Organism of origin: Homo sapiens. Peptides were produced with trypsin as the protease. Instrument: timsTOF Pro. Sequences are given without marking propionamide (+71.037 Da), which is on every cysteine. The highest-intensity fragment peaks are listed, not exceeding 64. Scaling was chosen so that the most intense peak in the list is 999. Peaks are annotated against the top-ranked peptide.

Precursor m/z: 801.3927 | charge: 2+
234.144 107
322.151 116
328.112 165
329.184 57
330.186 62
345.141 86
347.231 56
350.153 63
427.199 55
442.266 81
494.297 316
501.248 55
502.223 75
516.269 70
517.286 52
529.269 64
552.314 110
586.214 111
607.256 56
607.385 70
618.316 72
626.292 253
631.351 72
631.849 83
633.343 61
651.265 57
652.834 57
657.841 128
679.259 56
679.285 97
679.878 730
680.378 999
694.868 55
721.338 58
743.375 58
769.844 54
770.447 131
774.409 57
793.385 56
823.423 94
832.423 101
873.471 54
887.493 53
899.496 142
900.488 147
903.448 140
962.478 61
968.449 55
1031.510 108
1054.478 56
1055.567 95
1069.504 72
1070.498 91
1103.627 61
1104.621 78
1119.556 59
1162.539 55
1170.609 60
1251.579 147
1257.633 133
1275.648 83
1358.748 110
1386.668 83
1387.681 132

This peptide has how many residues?
The peptide has 14 residues.

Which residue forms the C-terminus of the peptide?
Lysine, i.e. K.

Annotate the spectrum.
234.144 → y2 +SK
347.231 → y3 +I
494.297 → y4 +F
607.385 → y5 +I
770.447 → y6 +Y
899.496 → y7 +E
1055.567 → y9 +GV
1170.609 → y10 +D
1257.633 → y11 +S
1386.668 → y12 +E
345.141 → b3 +SQE
328.112 → b3-17
586.214 → b6-18
1387.681 → y12 M+1

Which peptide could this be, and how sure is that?
SQESDGVEYIFISK
ID confidence: 99%

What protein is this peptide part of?
MAGUK p55 subfamily member 7 (MPP7, Q5T2T1), residues 409 to 422.

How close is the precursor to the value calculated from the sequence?
m/z calculated: 801.3883. Resulting error: +5.5 ppm.

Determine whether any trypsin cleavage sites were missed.
Zero.